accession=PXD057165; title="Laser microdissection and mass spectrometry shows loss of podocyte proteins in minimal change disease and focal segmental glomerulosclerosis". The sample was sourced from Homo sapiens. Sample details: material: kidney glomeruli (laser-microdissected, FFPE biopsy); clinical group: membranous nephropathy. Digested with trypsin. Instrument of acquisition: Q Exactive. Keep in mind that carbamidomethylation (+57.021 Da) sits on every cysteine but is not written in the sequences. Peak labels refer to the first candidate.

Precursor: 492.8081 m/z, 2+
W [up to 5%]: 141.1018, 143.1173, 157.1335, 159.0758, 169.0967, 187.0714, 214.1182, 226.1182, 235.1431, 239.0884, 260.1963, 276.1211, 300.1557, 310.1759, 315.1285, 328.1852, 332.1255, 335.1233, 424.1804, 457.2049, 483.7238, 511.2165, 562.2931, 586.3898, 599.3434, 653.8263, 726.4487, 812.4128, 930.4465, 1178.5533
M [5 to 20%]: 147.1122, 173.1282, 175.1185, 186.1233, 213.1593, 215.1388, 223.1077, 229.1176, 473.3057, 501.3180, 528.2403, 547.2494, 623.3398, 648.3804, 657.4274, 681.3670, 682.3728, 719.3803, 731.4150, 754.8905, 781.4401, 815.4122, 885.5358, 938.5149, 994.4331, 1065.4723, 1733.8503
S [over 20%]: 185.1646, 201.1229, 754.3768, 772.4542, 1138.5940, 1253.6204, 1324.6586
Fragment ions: 147.1122 y1, 260.1963 y2, 586.3898 y5, 657.4274 y6, 885.5358 y8, 229.1176 b2, 328.1852 b3, 310.1759 b3-H2O, 201.1229 a2
Best candidate: VQ[Deamidated]VAVNILK [leaning]
Observed mass: 983.602 Da